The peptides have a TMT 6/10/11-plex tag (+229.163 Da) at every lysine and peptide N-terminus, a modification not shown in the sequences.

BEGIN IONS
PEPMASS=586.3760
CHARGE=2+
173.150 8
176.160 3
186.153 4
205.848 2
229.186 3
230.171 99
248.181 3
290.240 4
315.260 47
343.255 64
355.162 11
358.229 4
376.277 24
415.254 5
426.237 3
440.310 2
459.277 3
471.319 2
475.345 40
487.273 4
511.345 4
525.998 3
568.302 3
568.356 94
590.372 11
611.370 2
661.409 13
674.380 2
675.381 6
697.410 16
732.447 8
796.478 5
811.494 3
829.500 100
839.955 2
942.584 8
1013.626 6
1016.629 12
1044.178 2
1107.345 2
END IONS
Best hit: LPAADVK
Estimated confidence: 0.99
Modifications: only the fixed ones | Chemical formula: C48[13C]8H96N10[15N]2O14 | Monoisotopic mass: 1170.7378 Da | Precursor error: -0.3 ppm | Intensity explained: 71% | Cleavages seen: 6 of 6 | Observed mass: 1170.737 Da | Order not shown by the fragments: none
Matched peaks: 829.500: y6, 230.171: tag ion, 343.255: b1, 315.260: a1, 475.345: y2, 376.277: y1, 697.410: b5, 661.409: y4, 590.372: y3, 355.162: internal PAAD, 732.447: y5, 415.254: y6^2, 796.478: b6, 511.345: b3, 811.494: y6-H2O, 440.310: b2

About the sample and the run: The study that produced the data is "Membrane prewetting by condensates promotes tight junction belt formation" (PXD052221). The sample was prepared from Canis lupus familiaris. Experimental condition: strain: MDCK-II. The enzyme used for digestion was trypsin. The spectra were recorded on Orbitrap Fusion Lumos.